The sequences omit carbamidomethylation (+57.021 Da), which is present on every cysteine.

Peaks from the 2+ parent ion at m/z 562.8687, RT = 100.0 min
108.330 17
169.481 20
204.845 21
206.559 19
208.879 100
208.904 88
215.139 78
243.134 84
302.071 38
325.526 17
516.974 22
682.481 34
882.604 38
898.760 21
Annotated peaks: 682.481 y6, 882.604 y8 +VT, 243.134 b2 +IE, 215.139 a2
Peptide call: IEVTPLLVIK
Est. probability: 0.60
Other candidates: none
Measured neutral mass: 1123.723 Da

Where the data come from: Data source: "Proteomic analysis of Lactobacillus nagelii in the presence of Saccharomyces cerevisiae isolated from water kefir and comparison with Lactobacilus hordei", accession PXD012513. The sample: organism: Liquorilactobacillus hordei; strain: TMW 1.1822; material: whole culture cells; treatment: none (single culture); time: 10 hour; medium: water kefir medium. Protein digestion was performed with trypsin. Spectra were recorded on Q Exactive HF using HCD fragmentation.